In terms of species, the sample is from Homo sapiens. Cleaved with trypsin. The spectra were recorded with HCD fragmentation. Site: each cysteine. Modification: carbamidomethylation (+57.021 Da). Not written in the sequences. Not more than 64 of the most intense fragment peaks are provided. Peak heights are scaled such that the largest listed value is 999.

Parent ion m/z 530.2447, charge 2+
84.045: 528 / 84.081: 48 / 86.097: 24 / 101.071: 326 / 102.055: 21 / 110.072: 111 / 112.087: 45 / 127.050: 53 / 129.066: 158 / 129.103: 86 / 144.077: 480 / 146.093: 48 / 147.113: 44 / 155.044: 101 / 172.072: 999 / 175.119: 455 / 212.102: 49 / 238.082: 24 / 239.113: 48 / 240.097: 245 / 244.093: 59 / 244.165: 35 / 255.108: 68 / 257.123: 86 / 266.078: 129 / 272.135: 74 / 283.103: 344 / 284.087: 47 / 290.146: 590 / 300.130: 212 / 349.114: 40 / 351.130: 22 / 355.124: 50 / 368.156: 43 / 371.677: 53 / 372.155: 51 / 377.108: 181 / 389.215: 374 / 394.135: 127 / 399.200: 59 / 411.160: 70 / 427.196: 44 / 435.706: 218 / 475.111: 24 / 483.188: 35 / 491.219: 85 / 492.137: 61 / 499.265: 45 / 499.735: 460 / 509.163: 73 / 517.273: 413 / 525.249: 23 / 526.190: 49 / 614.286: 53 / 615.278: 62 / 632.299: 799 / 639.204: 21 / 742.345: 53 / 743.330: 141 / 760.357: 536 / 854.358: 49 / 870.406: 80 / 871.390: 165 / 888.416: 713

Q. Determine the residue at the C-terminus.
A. Residue: arginine (R).

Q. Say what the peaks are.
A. 175.119 is y1, 290.146 is y2, 389.215 is y3, 517.273 is y4, 632.299 is y5, 760.357 is y6, 888.416 is y7, 172.072 is b1, 300.130 is b2, 499.265 is y4-H2O, 614.286 is y5-H2O, 615.278 is y5-NH3, 742.345 is y6-H2O, 743.330 is y6-NH3, 371.677 is y6-H2O++, 870.406 is y7-H2O, 871.390 is y7-NH3, 435.706 is y7-H2O++, 283.103 is b2-NH3, 411.160 is b3-NH3, 526.190 is b4-NH3, 144.077 is a1, 272.135 is a2, 244.093 is int. QD, 257.123 is int. QQ, 84.045 is Imm-Q-NH3, 101.071 is Imm-Q, 112.087 is Imm-R-NH3

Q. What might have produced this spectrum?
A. [Carbamyl]-QQQDQVDR
Match confidence: near certain, 99%

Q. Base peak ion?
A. Peak at m/z 172.072, assigned b1: the first residue (Q), charge 1+.

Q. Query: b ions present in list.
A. b1 and b2.

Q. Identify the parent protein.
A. Non-POU domain-containing octamer-binding protein (NONO, Q15233), residues 280 to 287.

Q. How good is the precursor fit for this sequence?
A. The calculated m/z equals 530.2443; accordingly, the error equals +0.7 ppm.